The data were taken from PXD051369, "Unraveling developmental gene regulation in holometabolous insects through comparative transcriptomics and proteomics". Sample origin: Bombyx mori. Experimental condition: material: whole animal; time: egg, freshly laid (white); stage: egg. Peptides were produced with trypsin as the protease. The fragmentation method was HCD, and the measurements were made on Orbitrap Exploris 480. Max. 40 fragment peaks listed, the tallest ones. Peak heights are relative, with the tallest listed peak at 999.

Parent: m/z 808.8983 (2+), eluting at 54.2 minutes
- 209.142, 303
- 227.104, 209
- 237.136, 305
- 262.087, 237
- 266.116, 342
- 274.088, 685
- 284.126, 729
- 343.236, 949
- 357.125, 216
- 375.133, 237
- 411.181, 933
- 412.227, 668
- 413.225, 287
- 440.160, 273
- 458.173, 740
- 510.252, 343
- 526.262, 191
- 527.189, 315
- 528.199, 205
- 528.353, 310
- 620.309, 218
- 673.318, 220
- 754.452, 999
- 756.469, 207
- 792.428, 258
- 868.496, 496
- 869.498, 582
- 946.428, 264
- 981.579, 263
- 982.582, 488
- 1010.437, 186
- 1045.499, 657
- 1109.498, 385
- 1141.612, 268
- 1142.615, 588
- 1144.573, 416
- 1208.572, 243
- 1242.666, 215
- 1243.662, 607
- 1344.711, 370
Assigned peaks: y3 +PVK 343.24; y5 +GK 528.35; y7 +PE 754.45; y8 +N 868.50; y9 +L 981.58; y10 +C(cam) 1141.61; y11 +T 1242.67; b2 +(ac)-AC(cam) 274.09; b3 +T 375.13; b3-H2O 357.13; b4-H2O 458.17; internal-PEG-H2O 266.12; internal-PEG 284.13
Best match: (ac)-AC(cam)TTC(cam)LNPEGKPVK
Probability correct: 0.99
Elemental formula: C67H113N19O23S2
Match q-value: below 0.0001
Species: Bombyx mori
Residues whose order the peaks leave open: A1-C2, P8-E9, G10-K11, P12-K14
Looks chimeric with: SWHVVM(ox)QDESTQR [z=2] - b3 411.18; b4 510.25; y5 620.31; y9 1109.50; y10 1208.57